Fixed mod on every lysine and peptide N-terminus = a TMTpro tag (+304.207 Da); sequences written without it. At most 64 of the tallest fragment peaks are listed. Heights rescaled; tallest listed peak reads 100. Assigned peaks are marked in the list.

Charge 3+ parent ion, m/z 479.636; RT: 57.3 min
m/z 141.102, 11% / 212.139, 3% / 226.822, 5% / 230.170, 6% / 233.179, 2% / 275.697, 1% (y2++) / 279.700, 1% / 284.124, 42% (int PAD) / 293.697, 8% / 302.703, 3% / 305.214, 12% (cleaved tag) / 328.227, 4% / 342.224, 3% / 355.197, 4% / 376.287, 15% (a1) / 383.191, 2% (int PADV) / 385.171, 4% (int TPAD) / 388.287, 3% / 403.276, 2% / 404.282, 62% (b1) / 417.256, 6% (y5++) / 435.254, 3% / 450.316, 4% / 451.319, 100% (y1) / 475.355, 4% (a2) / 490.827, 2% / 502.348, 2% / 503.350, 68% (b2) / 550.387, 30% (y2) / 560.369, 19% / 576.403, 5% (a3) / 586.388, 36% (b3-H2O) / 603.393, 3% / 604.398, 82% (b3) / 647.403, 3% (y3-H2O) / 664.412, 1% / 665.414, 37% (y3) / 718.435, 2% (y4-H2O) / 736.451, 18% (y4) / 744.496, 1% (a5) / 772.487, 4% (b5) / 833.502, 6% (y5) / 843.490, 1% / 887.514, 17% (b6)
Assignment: VVTPADVK
How sure: 0.99
Mods: only the fixed ones; Formula: C53[13C]14H115N11[15N]4O18; Monoisotopic mass: 1435.8896 Da; From protein: Copper-containing nitrite reductase (Bd2608, Q6MK08); Precursor neutral mass: 1435.886 Da; Residues the ladder does not order: none

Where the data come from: Sample species: Bdellovibrio bacteriovorus HD100. The sample: strain: HD100 and K-12 MG1655; material: cell pellet; genotype: wild type; medium: Ca/HEPES buffer. Digested with trypsin. Recorded on Orbitrap Fusion Lumos.